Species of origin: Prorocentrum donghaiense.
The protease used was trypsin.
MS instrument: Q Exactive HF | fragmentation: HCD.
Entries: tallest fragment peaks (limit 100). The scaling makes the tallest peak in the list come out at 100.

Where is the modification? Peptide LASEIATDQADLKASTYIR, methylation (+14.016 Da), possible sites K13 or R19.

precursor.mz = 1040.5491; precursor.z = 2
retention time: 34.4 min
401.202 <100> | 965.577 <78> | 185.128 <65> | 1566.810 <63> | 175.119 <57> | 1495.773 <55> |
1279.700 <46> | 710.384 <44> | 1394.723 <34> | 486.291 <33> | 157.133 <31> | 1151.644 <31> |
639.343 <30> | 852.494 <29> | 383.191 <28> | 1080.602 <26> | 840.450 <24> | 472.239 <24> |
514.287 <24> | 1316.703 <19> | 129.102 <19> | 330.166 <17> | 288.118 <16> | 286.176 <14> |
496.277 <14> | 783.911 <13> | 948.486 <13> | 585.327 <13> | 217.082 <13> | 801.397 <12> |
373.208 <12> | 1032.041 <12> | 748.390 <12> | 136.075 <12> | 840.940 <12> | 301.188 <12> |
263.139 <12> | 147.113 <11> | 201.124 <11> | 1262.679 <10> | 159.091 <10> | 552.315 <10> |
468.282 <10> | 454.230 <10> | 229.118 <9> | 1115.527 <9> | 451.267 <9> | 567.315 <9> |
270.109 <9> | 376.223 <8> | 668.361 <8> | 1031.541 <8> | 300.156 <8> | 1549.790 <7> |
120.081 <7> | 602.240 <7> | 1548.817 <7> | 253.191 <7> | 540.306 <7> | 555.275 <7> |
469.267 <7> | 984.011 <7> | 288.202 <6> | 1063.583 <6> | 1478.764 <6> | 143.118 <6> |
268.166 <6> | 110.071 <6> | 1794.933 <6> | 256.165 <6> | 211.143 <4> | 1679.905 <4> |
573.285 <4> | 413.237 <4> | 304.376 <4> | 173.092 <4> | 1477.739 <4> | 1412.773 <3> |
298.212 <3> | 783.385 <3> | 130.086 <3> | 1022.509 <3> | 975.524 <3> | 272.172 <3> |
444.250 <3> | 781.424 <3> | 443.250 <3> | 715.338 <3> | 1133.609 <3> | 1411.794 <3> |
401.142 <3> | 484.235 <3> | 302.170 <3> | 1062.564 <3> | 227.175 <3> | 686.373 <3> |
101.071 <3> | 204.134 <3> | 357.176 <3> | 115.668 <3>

It is K13, and not R19, that fits y1 at 175.119, y5 at 639.343 and y6 at 710.384. The location is K13: LASEIATDQADLK[Methyl]ASTYIR.

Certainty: good
Assignments:
immonium Q 101.071
immonium Y 136.075
a2 157.133
int(AT) 173.092
y1 175.119
b2 185.128
int(DL-CO) 201.124
int(SE) 217.082
int(DL) 229.118
int(IAT-H2O) 268.166
int(ASE-H2O) 270.109
int(IAT) 286.176
int(ASE) 288.118
y2 288.202
int(ADL) 300.156
int(K[Methyl]AS) 301.188
int(SEI) 330.166
a4 373.208
b4-H2O 383.191
b4 401.202
y3 451.267
a5 486.291
b5-H2O 496.277
b5 514.287
y4 552.315
b6-H2O 567.315
b6 585.327
y5 639.343
b7-H2O 668.361
b7 686.373
y6 710.384
y13++ 748.390
b8-H2O 783.385
y14++ 783.911
b8 801.397
y15++ 840.450
y7 852.494
y17++ 948.486
y8 965.577
y18++ 984.011
prec-H2O++ 1031.541
prec-NH3++ 1032.041
y9-NH3 1063.583
y9 1080.602
b11 1115.527
y10 1151.644
y11-NH3 1262.679
y11 1279.700
y12 1394.723
y13 1495.773
y14-NH3 1549.790
y14 1566.810
y15 1679.905